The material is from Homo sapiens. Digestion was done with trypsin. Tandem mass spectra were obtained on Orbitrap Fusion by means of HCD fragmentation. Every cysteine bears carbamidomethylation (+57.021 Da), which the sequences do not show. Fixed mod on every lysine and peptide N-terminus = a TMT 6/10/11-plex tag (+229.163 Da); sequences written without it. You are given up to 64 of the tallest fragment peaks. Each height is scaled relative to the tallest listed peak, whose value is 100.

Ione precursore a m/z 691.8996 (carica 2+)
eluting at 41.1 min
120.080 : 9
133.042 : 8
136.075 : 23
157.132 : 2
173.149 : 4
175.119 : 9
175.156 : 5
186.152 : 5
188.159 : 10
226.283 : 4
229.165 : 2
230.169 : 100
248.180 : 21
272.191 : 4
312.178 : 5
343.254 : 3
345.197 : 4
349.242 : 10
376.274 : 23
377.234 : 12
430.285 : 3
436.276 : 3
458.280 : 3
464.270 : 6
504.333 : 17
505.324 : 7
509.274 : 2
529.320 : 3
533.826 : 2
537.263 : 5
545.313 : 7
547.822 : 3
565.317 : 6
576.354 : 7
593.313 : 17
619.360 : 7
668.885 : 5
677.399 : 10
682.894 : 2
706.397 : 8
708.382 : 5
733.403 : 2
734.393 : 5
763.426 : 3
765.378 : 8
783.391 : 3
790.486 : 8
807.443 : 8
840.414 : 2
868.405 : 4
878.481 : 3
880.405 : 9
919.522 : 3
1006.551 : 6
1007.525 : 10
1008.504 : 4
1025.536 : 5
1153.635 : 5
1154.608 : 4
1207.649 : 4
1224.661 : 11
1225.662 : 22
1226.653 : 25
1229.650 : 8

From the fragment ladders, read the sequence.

A precursor at m/z 691.8996 with charge 2+ means a neutral mass of 1381.785 Da.

y ladder from the C-terminus, baseline water + proton = 19.018:
y1 376.274: +357.256 = K(+229.16)
y3 576.354: +200.080 = a gap, perhaps A + E
y4 677.399: +101.045 = T
y5 790.486: +113.087 = L/I
y6 919.522: +129.036 = E
y7 1006.551: +87.029 = S
Difference between MH+ and the last y ion: 376.24 = F with the terminal +229.16

b series, read from the N-terminus, beginning at a proton (1.007):
b1 377.234: +376.227 = F with the terminal +229.16
b2 464.270: +87.036 = S
b3 593.313: +129.043 = E
b4 706.397: +113.084 = L/I
b5 807.443: +101.046 = T
b6 878.481: +71.038 = A
b7 1007.525: +129.044 = E
From the end of the b ladder to the whole peptide (MH+, less water): 357.26 = K(+229.16)

We match the spectrum to FSELTAEK, calculated mass 1381.786 Da. Caveat: nothing in these steps tells L from I.

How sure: confident
Matched peaks:
ion	m/z
F immonium	120.080
intact tag	230.169
a(1)	349.242
y(1)	376.274
b(1)	377.234
a(2)	436.276
b(2)	464.270
a(3)	565.317
y(3)	576.354
b(3)	593.313
y(4)	677.399
precursor-H2O²⁺	682.894
b(4)	706.397
y(5)	790.486
b(5)	807.443
b(6)	878.481
y(6)	919.522
y(7)	1006.551
b(7)	1007.525